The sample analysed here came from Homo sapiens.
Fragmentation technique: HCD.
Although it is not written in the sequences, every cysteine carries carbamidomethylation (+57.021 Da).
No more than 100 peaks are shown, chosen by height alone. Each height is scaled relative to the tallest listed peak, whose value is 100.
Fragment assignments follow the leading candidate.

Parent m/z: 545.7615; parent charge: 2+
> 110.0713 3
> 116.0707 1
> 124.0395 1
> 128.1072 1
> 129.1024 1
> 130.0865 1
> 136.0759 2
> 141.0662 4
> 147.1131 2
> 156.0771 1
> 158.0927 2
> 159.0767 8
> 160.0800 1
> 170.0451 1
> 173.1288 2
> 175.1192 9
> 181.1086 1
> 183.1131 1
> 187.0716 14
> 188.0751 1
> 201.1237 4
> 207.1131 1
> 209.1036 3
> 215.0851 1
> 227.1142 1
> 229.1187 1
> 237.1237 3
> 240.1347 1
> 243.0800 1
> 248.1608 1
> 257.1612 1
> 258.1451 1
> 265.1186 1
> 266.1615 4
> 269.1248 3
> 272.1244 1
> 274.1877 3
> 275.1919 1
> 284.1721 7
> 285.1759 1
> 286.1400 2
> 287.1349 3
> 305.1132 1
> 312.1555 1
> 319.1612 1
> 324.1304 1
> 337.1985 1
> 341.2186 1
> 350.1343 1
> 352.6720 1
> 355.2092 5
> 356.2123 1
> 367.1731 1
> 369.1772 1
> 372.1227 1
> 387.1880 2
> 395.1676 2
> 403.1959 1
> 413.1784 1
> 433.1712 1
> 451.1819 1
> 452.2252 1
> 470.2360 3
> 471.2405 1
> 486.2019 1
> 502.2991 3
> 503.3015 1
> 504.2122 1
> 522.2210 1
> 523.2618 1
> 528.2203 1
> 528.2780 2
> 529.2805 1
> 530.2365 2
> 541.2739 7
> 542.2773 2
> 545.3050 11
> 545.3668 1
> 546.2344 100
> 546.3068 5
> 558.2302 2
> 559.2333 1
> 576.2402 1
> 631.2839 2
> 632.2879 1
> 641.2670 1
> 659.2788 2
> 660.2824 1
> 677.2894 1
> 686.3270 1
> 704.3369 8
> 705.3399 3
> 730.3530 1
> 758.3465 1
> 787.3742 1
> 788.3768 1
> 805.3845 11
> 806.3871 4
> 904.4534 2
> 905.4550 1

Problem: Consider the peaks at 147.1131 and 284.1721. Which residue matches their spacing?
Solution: The match is histidine (H): gap 137.0590, residue mass 137.0589.

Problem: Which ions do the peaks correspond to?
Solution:
* 147.1131 = y1
* 284.1721 = y2
* 355.2092 = y3
* 470.2360 = y4
* 541.2739 = y5
* 704.3369 = y6
* 352.6720 = y6++
* 805.3845 = y7
* 403.1959 = y7++
* 904.4534 = y8
* 187.0716 = b2
* 286.1400 = b3
* 387.1880 = b4
* 129.1024 = y1-H2O
* 130.0865 = y1-NH3
* 266.1615 = y2-H2O
* 337.1985 = y3-H2O
* 452.2252 = y4-H2O
* 523.2618 = y5-H2O
* 686.3270 = y6-H2O
* 787.3742 = y7-H2O
* 369.1772 = b4-H2O
* 159.0767 = a2
* 258.1451 = a3
* 173.1288 = VT-CO internal
* 181.1086 = AH-CO internal
* 183.1131 = VT-H2O internal
* 201.1237 = VT internal
* 209.1036 = AH internal
* 229.1187 = EV internal
* 237.1237 = TY-CO internal
* 265.1186 = TY internal
* 324.1304 = DAH internal
* 350.1343 = YAD internal
* 395.1676 = ADAH internal
* 451.1819 = TYAD internal
* 110.0713 = H immonium
* 136.0759 = Y immonium
* 160.0800 = a2 isotope
* 188.0751 = b2 isotope
* 285.1759 = y2 isotope
* 356.2123 = y3 isotope
* 471.2405 = y4 isotope
* 542.2773 = y5 isotope
* 705.3399 = y6 isotope
* 788.3768 = y7-H2O isotope
* 806.3871 = y7 isotope
* 905.4550 = y8 isotope

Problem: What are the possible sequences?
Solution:
1) GEVTYADAHK | 99%

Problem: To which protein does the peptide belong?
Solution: Serine/arginine-rich splicing factor 4 (SRSF4, Q08170), residues 128 to 137 (shared; other genes: 1).

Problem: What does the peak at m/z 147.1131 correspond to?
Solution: m/z: 147.1131 | Ion: y1 | Description: the last residue (K), charge 1+

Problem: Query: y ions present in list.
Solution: y1, y2, y3, y4, y5, y6, y7 and y8.